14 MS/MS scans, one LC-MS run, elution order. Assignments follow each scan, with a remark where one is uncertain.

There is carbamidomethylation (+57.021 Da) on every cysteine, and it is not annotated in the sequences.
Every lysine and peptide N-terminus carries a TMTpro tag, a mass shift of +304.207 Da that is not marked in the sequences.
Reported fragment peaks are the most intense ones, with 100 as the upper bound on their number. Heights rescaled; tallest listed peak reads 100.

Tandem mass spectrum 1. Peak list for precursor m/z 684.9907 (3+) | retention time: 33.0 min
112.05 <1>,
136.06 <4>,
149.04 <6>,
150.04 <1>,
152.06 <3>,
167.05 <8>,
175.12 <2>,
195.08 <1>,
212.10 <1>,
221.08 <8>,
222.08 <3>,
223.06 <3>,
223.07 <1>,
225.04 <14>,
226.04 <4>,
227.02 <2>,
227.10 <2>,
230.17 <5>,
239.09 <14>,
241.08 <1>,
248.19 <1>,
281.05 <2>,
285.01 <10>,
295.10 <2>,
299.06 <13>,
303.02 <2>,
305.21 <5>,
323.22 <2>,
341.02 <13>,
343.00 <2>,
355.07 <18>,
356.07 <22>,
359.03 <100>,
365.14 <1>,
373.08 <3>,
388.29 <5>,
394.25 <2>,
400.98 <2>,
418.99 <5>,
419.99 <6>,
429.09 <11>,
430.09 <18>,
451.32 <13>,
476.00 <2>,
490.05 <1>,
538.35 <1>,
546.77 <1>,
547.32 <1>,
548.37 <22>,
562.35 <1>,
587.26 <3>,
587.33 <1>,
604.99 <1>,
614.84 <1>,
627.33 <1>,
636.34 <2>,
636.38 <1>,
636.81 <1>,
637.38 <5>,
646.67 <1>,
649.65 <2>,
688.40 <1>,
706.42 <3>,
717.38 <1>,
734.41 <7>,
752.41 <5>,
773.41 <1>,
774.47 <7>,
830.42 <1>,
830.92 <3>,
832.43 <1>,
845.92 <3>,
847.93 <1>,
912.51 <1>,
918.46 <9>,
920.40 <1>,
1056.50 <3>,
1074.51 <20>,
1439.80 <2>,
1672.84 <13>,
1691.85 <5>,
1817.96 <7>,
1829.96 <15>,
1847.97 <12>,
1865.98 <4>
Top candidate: none found

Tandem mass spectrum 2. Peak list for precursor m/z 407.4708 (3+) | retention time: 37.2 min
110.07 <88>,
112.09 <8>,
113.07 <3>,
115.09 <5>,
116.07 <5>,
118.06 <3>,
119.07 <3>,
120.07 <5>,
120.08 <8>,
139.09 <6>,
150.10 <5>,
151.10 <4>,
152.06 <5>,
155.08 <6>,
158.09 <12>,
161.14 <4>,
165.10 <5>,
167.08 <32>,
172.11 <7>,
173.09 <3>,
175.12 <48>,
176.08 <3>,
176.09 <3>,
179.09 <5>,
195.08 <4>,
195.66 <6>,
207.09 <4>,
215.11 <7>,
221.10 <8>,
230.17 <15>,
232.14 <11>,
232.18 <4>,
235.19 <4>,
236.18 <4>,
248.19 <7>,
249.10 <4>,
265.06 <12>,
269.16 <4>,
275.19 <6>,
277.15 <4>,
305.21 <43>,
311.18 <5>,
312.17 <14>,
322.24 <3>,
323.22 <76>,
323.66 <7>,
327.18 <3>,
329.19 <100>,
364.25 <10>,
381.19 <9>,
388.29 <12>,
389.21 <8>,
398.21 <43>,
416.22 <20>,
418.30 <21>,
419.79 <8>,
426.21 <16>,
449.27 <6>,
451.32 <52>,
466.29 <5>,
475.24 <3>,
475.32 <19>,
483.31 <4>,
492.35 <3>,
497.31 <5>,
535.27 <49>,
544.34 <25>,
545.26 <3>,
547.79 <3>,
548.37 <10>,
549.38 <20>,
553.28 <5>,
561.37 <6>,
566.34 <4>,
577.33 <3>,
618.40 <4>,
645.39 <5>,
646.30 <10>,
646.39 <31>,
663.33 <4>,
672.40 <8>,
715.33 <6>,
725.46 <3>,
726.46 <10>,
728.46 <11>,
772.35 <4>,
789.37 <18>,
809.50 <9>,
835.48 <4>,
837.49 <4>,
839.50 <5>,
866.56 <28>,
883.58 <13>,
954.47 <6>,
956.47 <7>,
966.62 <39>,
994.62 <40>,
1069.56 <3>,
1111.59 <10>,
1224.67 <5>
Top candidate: unassigned

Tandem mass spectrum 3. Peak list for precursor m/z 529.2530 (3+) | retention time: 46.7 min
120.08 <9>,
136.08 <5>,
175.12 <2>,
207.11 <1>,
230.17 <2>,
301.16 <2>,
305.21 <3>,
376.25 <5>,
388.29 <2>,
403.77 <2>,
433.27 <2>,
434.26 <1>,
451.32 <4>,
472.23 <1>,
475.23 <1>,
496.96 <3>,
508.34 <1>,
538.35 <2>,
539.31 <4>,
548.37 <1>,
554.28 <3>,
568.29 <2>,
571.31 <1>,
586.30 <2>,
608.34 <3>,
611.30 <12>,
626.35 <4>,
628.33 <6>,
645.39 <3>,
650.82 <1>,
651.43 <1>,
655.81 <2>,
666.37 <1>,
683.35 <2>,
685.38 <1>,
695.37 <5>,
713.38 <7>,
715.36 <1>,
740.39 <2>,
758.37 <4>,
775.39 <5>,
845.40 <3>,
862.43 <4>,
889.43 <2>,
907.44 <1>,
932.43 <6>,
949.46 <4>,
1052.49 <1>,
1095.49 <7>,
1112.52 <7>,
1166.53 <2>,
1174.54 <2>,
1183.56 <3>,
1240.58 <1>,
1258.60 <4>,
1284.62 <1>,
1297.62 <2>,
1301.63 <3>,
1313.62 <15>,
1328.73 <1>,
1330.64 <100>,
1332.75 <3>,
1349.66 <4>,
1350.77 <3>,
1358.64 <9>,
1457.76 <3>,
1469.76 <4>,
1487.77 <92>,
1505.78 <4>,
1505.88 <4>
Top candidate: AYSSFGGGRGS[+79.9663]R
P(correct): 99%
Modifications: phosphorylation on S11
Intensity explained: 19%
Backbone bonds with an ion: 5 of 11
Assigned peaks: F immonium at 120.08, Y immonium at 136.08, y1 at 175.12, y3-H3PO4 at 301.16, intact tag at 305.21, b1 at 376.25, y10-H3PO4^2 at 475.23, b2 at 539.31, y6-H3PO4 at 571.31, b3-H2O at 608.34, b3 at 626.35, y7-H3PO4 at 628.33, a4 at 685.38, b4-H2O at 695.37, b4 at 713.38, y8-H3PO4 at 775.39, y9-H3PO4 at 862.43, y10-H3PO4 at 949.46, y11-H3PO4 at 1112.52

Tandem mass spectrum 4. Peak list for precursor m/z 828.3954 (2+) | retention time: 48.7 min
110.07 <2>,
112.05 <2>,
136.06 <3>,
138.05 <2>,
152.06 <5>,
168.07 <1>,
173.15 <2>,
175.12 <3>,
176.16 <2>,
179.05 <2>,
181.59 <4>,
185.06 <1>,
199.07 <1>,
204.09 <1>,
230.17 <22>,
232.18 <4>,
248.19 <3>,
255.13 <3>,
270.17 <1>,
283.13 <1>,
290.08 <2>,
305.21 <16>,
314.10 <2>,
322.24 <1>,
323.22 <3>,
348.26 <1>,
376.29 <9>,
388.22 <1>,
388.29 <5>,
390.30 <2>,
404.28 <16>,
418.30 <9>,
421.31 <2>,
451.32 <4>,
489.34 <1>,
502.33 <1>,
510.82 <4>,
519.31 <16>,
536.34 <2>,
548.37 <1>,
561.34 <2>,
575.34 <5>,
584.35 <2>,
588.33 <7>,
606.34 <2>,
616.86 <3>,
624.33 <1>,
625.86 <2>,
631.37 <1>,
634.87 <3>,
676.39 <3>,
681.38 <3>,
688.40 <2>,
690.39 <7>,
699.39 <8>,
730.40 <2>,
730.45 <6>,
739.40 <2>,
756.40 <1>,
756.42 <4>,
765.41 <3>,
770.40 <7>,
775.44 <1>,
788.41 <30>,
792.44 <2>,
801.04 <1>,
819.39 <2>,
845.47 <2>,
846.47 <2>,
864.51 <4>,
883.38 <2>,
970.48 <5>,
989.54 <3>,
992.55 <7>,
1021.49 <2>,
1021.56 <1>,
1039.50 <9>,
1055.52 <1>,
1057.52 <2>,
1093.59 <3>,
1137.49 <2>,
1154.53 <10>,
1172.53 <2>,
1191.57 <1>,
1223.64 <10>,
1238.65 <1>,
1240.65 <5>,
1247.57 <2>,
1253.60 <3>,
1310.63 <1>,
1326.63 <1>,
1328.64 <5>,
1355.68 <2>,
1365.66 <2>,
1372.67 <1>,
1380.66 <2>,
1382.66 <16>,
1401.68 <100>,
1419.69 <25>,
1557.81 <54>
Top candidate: VDS[+79.9663]KETEC
P(correct): 90%
Modifications: phosphorylation on S3
Intensity explained: 20%
Backbone bonds with an ion: 5 of 7
Assigned peaks: y1 at 179.05, y2-H2O at 290.08, intact tag at 305.21, a1 at 376.29, b1 at 404.28, b4-H3PO4^2 at 510.82, b2 at 519.31, b5-H3PO4^2 at 575.34, b3-H3PO4 at 588.33, b5^2 at 624.33, b6-H3PO4^2 at 625.86, b7-H3PO4^2 at 690.39, p-H2O^2 at 819.39, y5 at 970.48, y6-H3PO4 at 1039.50, y7-H3PO4 at 1154.53

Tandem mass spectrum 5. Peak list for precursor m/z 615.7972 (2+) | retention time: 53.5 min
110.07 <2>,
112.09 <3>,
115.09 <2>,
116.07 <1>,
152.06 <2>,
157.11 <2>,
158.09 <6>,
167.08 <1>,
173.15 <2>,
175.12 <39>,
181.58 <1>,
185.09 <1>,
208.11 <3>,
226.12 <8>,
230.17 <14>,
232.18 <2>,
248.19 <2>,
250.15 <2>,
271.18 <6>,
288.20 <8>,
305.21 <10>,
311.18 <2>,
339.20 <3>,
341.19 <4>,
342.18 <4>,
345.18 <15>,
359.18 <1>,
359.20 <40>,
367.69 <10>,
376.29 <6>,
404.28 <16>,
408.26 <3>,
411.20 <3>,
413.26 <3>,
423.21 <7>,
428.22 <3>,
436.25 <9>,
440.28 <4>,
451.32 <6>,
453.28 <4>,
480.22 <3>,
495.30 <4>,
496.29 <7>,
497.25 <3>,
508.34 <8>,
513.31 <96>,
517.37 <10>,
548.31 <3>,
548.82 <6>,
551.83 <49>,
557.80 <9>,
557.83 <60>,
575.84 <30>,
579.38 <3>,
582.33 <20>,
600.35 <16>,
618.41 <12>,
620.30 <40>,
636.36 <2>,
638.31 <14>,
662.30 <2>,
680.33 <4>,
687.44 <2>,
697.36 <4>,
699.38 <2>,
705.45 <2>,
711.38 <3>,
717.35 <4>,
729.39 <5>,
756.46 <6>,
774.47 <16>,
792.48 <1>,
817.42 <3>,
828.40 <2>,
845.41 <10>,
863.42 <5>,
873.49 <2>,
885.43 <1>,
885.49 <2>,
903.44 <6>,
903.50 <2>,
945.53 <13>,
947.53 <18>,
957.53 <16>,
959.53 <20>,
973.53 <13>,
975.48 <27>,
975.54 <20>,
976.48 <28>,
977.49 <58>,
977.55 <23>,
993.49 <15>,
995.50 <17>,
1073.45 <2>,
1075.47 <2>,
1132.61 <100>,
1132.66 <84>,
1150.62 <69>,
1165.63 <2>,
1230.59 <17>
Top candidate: MDS[+79.9663]PQIR
P(correct): 95%
Modifications: phosphorylation on S3
Intensity explained: 22%
Backbone bonds with an ion: 4 of 6
Assigned peaks: R-NH3 immonium at 112.09, y1-H2O at 157.11, y1-NH3 at 158.09, y1 at 175.12, y2-NH3 at 271.18, y2 at 288.20, intact tag at 305.21, a1 at 408.26, b1 at 436.25, y4-H2O at 495.30, y4-NH3 at 496.29, y4 at 513.31, y5-H3PO4 at 582.33, b3-H3PO4 at 620.30, y5-H2O at 662.30, y6-H3PO4 at 697.36, b4-H3PO4 at 717.35, b5-H3PO4 at 845.41, p at 1230.59

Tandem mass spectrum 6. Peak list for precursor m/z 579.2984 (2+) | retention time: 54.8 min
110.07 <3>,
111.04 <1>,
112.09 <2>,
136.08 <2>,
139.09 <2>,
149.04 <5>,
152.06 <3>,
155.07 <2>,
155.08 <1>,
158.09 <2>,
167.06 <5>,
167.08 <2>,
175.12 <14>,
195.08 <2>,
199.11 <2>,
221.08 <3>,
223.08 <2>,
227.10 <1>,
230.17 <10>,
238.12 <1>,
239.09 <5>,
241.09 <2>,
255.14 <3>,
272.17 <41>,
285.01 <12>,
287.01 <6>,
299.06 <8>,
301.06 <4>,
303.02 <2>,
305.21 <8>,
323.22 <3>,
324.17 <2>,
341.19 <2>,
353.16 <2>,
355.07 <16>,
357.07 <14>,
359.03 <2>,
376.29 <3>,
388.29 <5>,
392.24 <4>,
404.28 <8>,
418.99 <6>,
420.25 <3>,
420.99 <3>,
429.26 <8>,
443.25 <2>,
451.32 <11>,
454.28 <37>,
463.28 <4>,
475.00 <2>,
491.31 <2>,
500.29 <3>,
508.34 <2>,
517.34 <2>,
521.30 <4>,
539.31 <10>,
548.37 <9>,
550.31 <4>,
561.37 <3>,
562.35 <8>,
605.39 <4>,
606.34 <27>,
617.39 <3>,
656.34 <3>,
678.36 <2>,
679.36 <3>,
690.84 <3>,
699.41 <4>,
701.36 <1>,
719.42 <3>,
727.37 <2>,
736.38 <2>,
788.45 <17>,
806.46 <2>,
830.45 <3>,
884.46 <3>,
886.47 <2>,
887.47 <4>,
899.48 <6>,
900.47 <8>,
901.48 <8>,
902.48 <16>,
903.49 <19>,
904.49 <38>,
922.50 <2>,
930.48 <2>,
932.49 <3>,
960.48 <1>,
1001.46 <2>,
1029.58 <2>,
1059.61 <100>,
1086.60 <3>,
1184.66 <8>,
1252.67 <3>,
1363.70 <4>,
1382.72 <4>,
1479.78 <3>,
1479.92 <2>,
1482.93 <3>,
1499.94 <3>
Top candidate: SVDS[+79.9663]LPR
P(correct): 35%
Alternative assignments: SVDLS[+79.9663]PR, probability 15%; something unlisted, probability 50%
These differ by one swap of neighbours.
Assigned peaks under the best match: R-NH3 immonium at 112.09, y1-NH3 at 158.09, y1 at 175.12, y2-NH3 at 255.14, y2 at 272.17, intact tag at 305.21, b1 at 392.24, y4-H3PO4 at 454.28, b2 at 491.31, b3 at 606.34, b5-H3PO4 at 788.45

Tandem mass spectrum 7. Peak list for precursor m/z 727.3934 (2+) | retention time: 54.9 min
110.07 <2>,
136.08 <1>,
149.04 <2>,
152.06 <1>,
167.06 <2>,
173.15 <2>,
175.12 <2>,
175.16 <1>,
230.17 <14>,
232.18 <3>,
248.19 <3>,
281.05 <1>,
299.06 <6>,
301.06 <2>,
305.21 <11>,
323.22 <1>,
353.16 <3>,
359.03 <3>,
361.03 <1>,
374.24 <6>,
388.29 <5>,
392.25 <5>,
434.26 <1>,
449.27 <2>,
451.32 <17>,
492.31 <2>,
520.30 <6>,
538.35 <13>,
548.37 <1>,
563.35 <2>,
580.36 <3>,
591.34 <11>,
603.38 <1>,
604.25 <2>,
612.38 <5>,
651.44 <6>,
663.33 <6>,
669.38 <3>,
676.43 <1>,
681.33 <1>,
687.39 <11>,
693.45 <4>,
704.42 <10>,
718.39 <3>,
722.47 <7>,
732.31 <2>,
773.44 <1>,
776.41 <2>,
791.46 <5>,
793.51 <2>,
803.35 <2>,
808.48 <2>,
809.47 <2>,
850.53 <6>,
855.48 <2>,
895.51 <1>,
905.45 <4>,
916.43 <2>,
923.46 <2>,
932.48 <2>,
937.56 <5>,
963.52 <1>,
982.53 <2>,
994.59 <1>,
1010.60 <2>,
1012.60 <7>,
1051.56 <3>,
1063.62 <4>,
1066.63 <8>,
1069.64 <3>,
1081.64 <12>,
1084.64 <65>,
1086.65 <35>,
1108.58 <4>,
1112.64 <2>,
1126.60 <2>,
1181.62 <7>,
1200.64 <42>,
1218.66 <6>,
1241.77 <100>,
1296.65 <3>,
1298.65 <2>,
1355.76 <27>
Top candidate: ES[+79.9663]TTLSK
P(correct): 35%
Alternative assignments: T[+79.9663]TTDISK, probability 5%; something unlisted, probability 60%
More than one peptide fits the precursor and some of the fragments.
Assigned peaks under the best match: intact tag at 305.21, b1 at 434.26, y1 at 451.32, y2 at 538.35, y3 at 651.44, p-H2O^2 at 718.39, b4 at 803.35, b5 at 916.43

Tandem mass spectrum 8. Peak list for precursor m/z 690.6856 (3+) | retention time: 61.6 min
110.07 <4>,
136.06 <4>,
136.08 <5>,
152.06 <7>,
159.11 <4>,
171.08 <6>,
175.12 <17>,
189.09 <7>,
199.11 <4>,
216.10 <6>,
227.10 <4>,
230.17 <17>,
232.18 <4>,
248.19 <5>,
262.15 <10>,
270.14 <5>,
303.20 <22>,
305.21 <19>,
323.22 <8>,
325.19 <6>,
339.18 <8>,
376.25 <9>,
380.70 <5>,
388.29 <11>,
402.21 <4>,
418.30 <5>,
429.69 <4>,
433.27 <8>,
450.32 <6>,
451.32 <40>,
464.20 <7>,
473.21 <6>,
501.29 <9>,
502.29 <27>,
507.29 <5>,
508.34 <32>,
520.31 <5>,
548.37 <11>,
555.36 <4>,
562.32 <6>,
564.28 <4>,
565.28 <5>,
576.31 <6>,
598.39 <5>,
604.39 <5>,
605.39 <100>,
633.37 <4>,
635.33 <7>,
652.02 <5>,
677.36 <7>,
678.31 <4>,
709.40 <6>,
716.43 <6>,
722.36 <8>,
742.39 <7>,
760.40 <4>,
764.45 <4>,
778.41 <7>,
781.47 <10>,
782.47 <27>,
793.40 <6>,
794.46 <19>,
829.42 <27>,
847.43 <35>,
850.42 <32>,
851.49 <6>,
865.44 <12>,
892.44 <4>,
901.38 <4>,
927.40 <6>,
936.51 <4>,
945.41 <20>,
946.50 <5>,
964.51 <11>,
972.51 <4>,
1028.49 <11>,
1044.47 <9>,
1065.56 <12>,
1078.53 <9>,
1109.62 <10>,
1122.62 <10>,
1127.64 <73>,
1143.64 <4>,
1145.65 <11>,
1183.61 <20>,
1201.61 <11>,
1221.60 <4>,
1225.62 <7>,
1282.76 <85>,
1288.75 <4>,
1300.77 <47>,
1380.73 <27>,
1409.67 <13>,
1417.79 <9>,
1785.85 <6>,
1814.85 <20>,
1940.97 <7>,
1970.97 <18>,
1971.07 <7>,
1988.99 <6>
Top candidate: AMS[+79.9663]TTSVTSSQPGK
P(correct): 80%
Alternative assignments: AMST[+79.9663]TSVTSSQPGK, probability 15%
These differ only in where the modification sits.
Assigned peaks under the best match: y3^2 at 303.20, intact tag at 305.21, b1 at 376.25, y1 at 451.32, b2 at 507.29, y2 at 508.34, b3-H3PO4 at 576.31, y3 at 605.39, b4-H3PO4 at 677.36, y4-NH3 at 716.43, b5-H3PO4 at 778.41, b6-H3PO4 at 865.44, b6-H2O at 945.41, b7-H3PO4 at 964.51, b7-H2O at 1044.47, b8-H3PO4 at 1065.56

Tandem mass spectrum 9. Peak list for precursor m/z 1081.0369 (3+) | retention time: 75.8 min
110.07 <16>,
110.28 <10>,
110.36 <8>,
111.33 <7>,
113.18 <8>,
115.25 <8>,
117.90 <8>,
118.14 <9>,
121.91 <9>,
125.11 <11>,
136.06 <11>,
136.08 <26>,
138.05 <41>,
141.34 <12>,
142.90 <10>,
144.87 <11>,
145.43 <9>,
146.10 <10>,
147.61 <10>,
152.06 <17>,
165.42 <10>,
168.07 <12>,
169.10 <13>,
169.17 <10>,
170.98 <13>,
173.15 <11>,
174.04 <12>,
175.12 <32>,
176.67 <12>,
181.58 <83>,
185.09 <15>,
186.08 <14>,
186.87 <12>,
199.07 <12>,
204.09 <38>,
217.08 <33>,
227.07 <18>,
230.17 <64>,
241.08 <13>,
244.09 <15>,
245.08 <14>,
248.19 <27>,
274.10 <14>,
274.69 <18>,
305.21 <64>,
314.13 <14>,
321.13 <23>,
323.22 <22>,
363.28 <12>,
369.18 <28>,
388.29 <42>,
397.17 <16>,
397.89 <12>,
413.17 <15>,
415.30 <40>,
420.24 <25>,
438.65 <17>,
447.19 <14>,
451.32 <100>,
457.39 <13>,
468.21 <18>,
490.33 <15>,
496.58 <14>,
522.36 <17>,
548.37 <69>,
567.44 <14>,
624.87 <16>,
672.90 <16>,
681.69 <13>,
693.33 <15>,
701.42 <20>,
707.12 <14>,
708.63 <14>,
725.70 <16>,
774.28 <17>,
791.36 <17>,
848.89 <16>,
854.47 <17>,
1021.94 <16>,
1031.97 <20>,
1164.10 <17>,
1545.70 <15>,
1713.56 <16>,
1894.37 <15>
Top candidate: no reliable match

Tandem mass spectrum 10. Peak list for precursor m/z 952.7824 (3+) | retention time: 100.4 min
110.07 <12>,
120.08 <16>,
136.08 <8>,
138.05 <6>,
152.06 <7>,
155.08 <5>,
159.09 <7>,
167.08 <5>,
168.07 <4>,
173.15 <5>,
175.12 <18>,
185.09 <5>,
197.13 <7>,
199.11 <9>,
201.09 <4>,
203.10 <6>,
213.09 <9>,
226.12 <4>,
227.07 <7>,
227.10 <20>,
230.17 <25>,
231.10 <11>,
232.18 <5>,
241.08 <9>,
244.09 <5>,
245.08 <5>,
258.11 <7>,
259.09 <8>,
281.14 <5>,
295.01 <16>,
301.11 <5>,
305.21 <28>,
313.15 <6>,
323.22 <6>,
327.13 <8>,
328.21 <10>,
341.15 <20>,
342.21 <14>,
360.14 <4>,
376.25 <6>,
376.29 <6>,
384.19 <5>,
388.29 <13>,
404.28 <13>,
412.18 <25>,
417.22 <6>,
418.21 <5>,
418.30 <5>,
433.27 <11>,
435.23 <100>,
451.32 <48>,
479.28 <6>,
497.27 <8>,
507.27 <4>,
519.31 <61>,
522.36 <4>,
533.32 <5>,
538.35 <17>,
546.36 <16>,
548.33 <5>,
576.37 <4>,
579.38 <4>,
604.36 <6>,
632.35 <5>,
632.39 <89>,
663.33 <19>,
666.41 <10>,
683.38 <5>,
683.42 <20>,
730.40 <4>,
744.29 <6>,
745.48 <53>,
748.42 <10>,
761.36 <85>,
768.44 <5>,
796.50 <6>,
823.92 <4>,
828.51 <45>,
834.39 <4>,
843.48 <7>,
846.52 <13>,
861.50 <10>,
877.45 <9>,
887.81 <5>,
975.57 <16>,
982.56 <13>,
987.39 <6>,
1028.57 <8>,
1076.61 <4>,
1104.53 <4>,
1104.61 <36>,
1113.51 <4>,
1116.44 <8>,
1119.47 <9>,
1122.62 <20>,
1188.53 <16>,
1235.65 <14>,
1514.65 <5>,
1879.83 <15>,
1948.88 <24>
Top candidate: unidentified

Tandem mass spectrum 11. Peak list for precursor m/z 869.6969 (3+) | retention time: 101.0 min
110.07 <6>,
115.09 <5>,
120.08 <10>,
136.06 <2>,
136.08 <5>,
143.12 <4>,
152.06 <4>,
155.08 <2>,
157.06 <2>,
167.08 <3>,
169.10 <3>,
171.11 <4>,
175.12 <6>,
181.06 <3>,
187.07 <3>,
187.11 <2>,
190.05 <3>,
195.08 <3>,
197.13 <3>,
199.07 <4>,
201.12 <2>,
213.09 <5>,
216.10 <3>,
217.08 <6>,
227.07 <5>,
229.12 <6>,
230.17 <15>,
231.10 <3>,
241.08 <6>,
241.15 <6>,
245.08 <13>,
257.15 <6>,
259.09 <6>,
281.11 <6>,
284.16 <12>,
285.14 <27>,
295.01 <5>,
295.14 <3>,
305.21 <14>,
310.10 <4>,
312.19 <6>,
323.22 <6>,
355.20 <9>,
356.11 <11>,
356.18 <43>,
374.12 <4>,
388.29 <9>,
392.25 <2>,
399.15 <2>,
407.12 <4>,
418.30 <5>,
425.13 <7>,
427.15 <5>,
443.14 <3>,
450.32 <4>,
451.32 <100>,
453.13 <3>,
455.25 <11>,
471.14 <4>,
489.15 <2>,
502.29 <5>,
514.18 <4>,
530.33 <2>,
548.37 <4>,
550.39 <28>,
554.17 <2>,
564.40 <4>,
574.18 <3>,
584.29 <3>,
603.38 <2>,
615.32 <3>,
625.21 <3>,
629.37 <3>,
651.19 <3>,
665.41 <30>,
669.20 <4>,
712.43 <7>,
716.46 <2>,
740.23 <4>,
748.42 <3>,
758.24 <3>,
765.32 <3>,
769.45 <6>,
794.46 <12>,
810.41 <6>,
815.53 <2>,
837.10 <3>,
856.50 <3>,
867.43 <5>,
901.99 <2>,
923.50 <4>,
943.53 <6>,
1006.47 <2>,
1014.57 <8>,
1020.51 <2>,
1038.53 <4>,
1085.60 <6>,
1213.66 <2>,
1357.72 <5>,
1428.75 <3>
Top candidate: no reliable match

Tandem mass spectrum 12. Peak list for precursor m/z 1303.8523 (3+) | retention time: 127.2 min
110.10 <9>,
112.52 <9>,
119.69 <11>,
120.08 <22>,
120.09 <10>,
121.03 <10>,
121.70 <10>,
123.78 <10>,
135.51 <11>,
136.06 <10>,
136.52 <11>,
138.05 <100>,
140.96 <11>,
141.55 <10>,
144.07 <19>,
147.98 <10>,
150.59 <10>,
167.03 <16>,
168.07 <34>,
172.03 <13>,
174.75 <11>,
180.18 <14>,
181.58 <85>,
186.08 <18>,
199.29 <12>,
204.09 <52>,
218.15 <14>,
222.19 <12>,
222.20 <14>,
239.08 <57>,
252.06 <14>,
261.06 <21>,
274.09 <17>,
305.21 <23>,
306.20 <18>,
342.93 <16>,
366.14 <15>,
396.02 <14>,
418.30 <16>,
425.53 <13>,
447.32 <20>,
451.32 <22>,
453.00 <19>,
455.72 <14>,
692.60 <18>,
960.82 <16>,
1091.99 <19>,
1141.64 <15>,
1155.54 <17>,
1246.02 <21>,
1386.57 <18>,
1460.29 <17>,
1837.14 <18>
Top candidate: unknown

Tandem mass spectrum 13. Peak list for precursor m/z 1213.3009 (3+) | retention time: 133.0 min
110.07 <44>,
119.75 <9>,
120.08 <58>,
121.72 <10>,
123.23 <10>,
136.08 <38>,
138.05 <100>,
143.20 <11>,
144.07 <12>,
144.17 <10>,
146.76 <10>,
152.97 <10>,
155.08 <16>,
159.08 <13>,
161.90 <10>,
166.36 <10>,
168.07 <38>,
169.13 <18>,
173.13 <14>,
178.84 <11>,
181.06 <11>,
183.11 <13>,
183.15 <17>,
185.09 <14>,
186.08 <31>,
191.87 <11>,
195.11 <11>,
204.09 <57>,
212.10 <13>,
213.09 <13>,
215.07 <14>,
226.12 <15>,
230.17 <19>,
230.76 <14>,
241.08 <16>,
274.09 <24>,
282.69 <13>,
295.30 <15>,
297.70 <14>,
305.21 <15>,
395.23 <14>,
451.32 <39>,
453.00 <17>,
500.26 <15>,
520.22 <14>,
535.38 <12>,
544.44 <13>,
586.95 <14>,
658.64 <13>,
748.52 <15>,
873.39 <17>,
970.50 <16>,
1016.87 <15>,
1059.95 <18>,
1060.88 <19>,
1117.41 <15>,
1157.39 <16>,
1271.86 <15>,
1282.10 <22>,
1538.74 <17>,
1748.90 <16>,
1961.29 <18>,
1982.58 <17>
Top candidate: no reliable match

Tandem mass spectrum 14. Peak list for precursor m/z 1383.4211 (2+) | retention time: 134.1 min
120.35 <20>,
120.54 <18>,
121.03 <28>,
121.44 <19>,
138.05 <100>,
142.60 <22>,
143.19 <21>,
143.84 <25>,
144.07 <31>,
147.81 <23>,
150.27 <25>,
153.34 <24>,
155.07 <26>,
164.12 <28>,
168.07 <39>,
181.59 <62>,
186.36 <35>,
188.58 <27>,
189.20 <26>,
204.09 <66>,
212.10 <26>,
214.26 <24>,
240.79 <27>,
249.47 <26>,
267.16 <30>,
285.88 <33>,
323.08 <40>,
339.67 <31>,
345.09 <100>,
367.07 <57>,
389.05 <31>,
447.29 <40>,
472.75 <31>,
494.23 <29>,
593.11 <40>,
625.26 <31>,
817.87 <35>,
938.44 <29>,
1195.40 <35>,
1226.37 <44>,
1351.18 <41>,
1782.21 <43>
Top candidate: unknown

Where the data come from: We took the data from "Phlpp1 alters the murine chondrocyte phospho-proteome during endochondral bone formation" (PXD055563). The biological source of the sample is Mus musculus. Recorded for this sample: material: chondrocytes; extract: phosphopeptide enriched (Fe-NTA); fraction: 12. The proteins had been digested by trypsin. Note that the instrument was Orbitrap Fusion Lumos.